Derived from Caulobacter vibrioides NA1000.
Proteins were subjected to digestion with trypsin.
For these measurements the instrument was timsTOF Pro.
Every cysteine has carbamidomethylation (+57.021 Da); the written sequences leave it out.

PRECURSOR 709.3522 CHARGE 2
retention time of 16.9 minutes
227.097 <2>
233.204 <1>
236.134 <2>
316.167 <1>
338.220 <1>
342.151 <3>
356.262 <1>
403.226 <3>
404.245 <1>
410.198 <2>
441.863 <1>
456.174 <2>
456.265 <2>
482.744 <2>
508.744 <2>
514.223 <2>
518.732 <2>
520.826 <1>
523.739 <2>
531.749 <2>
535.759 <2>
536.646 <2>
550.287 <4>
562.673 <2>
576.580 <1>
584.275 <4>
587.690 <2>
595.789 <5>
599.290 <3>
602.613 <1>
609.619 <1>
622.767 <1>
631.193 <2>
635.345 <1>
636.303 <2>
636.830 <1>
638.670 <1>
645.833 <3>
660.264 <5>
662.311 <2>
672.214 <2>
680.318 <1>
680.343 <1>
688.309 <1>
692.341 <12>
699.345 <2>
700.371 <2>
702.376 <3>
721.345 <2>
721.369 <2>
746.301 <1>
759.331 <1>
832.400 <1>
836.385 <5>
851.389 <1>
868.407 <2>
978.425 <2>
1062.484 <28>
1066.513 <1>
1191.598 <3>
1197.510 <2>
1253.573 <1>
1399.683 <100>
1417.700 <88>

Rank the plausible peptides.
  QVKPEDNGFAQGK (99%)

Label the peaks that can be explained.
338.220 = b3-H2O, 403.226 = y4, 531.749 = y10 2+, 550.287 = y5, 595.789 = y11 2+, 599.290 = b11-NH3 2+, 636.303 = b12 2+, 680.318 = b6-NH3, 721.369 = y7, 836.385 = y8, 851.389 = b8-NH3, 868.407 = b8, 1062.484 = y10, 1253.573 = b12-H2O, 1417.700 = parent